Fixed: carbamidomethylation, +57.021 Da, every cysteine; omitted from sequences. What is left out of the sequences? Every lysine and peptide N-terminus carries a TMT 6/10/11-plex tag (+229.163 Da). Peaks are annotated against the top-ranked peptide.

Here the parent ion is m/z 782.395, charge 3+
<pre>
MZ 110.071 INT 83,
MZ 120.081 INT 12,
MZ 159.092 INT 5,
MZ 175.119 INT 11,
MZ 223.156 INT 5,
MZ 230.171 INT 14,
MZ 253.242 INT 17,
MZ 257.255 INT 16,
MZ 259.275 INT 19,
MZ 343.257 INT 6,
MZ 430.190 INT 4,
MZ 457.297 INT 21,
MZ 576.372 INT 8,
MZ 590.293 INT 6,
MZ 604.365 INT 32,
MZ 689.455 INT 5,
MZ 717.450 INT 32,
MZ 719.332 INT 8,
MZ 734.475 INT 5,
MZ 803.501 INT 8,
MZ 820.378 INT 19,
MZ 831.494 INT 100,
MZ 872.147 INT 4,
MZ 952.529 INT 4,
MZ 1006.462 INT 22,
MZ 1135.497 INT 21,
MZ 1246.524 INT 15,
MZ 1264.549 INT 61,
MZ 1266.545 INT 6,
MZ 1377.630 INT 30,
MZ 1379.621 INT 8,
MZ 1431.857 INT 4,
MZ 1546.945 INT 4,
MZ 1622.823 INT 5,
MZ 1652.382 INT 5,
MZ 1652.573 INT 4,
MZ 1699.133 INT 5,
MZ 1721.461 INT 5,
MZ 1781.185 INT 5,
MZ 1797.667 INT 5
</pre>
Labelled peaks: 110.071 immonium H, 120.081 immonium F, 159.092 immonium W, 175.119 y1+, 230.171 cleaved tag, 343.257 b1+, 457.297 b2+, 576.372 a3+, 590.293 y5+, 604.365 b3+, 689.455 a4+, 717.450 b4+, 719.332 y6+, 803.501 a5+, 820.378 y7+, 831.494 b5+, 1006.462 y8+, 1135.497 y9+, 1246.524 y10-H2O+, 1264.549 y10+, 1377.630 y11+
Suggested sequence: LNFLNHLEEWTEQASER
Reliability: very strong
Lower-ranked matches: none
Matched intensity: 80%; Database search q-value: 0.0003; Organism: Mytilus galloprovincialis; Order not fixed by the main ion series: Q13-E16

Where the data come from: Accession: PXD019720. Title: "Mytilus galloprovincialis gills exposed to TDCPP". The sample is from Mytilus galloprovincialis. Sample details: run type: fraction series; material: gills; mixed conditions: control, solvent control (acetone) and TDCPP 10 µg/L at 7 and 28 days; extract: high pH reversed-phase peptide fraction; fraction: fraction 5. The enzyme used for digestion was trypsin. The mass spectrometer used for acquisition was LTQ Orbitrap Elite.